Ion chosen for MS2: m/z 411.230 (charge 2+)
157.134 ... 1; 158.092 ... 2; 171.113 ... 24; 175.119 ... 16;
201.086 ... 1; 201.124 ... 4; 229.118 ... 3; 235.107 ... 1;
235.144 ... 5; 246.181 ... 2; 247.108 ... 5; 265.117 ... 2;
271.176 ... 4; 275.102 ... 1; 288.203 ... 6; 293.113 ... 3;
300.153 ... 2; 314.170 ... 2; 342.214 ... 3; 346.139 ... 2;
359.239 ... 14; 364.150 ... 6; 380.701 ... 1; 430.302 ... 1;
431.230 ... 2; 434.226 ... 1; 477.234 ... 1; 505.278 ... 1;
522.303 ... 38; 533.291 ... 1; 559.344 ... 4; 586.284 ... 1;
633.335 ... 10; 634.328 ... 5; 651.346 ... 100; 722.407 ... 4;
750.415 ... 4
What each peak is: 175.119 -> y1 +R | 288.203 -> y2 +I | 359.239 -> y3 +A | 522.303 -> y4 +Y | 651.346 -> y5 +E | 750.415 -> y6 +V | 171.113 -> b2 +AV | 300.153 -> b3 +E | 158.092 -> y1-NH3 | 271.176 -> y2-NH3 | 342.214 -> y3-NH3 | 505.278 -> y4-NH3 | 633.335 -> y5-H2O | 201.124 -> int. VE-CO | 229.118 -> int. VE | 235.107 -> int. YA | 265.117 -> int. EY-CO | 275.102 -> int. EY-H2O | 293.113 -> int. EY | 346.139 -> int. EYA-H2O | 364.150 -> int. EYA | 477.234 -> int. EYAI
Plausible peptides: {"AVEYAIR": "99%"}
Formula: C37H60N10O11
Share of listed intensity explained: 87%
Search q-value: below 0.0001
Protein match: Aspartyl/glutamyl-tRNA(Asn/Gln) amidotransferase subunit B (gatB, O66766)
Location: 57-63
Observed mass: 820.445 Da

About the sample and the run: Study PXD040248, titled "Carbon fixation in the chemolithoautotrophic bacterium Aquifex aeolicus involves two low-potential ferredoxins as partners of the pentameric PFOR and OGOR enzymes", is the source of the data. Sample species: Aquifex aeolicus. Experimental condition: strain: VF5; material: cells; medium: SME mineral medium with H2/CO2 and thiosulfate; time: late exponential phase; extract: soluble fraction. Digestion was done with trypsin. Data were collected with HCD fragmentation on Q Exactive.